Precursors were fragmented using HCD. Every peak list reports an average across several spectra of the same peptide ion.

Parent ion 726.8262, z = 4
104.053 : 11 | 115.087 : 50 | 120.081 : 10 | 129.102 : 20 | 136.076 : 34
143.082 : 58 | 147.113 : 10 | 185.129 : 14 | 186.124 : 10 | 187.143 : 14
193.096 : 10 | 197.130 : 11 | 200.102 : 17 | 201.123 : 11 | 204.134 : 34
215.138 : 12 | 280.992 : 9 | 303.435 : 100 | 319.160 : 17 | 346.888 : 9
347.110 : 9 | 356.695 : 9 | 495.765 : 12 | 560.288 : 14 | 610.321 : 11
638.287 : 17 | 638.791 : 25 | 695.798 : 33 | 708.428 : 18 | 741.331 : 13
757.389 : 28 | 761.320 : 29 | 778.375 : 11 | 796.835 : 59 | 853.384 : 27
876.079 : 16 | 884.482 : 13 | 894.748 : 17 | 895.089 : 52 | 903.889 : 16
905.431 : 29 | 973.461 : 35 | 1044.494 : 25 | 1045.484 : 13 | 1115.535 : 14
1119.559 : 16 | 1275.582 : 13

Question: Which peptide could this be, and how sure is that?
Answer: AAGYELGKDIT(ph)LAMDC(cam)AASEFYKDGK
Estimated confidence: 95%
Not ruled out: AAGY(ph)ELGKDITLAMDC(cam)AASEFYKDGK (confidence 5%)

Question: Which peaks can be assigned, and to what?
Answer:
mz,ion
104.05,immonium M
115.09,a2
120.08,immonium F
129.10,y1-H2O
136.08,immonium Y
143.08,b2
147.11,y1
185.13,internal LA
186.12,y2-H2O
200.10,b3
204.13,y2
319.16,y3
610.32,y5
638.29,y11 2+
638.79,y11 2+ isotope
695.80,y12 2+
757.39,y6
761.32,y13 2+
796.84,y14 2+
853.38,y15 2+
905.43,b9
973.46,y8
1044.49,y9
1045.48,y9 isotope
1115.54,y10
1275.58,y11

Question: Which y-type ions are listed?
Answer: y1, y2, y3, y5, y6, y8, y9, y10, y11, y12, y13, y14 and y15.

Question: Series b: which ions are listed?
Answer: b2, b3 and b9.